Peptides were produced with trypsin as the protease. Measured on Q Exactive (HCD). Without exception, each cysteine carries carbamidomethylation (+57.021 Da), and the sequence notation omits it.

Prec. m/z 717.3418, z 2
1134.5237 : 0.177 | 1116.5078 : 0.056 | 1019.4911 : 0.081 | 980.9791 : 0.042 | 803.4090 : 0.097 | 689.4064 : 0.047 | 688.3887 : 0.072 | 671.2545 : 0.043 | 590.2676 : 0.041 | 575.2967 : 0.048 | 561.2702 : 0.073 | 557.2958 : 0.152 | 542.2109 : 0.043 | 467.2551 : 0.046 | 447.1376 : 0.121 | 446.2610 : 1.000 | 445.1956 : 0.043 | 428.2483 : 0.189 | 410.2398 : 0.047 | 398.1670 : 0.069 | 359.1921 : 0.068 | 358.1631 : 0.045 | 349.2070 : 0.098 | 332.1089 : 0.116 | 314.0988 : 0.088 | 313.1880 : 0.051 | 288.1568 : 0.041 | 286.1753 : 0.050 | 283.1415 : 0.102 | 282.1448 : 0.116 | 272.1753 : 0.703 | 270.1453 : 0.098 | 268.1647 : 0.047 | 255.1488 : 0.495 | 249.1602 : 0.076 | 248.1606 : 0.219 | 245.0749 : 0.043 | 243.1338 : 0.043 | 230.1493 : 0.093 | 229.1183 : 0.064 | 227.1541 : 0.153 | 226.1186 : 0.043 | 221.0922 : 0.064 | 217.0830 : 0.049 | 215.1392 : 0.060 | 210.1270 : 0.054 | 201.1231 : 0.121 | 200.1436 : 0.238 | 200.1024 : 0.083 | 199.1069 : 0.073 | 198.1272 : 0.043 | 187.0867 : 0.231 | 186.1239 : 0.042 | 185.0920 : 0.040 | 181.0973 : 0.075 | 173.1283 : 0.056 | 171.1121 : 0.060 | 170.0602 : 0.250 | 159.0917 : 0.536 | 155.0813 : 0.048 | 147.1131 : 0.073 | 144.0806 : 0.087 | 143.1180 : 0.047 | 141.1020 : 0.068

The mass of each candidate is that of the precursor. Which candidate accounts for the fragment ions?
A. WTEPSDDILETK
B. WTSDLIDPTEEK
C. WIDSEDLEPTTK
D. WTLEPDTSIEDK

Answer: C
Per candidate, the matched b and y ions number 2 for A, 1 for B, 9 for C and 1 for D.

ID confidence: 99%
What each peak is: 147.1131 is y1, 248.1606 is y2, 349.2070 is y3, 446.2610 is y4, 575.2967 is y5, 688.3887 is y6, 803.4090 is y7, 1019.4911 is y9, 1134.5237 is y10, 230.1493 is y2-H2O, 428.2483 is y4-H2O, 557.2958 is y5-H2O, 1116.5078 is y10-H2O, 272.1753 is a2, 171.1121 is PT-CO internal, 181.0973 is PT-H2O internal, 199.1069 is PT internal, 201.1231 is ID-CO internal, 215.1392 is LE-CO internal, 217.0830 is SE internal, 229.1183 is ID internal, 243.1338 is LE internal, 245.0749 is ED internal, 314.0988 is DSE-H2O internal, 332.1089 is DSE internal, 358.1631 is EDL internal, 445.1956 is IDSE internal, 447.1376 is DSED internal, 159.0917 is immonium W